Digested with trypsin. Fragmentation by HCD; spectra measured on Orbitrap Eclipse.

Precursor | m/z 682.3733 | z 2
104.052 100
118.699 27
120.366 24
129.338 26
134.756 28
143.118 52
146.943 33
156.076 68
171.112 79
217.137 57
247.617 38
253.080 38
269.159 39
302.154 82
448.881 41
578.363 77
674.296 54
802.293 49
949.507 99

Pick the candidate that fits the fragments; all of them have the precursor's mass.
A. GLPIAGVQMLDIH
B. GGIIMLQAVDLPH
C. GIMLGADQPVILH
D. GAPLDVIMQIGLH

C, which is GIMLGADQPVILH.

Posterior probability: 99%
Interpreted peaks: 156.076: y1, 269.159: y2, 578.363: y5, 949.507: y9, 171.112: b2, 302.154: b3, 143.118: a2, 104.052: M immonium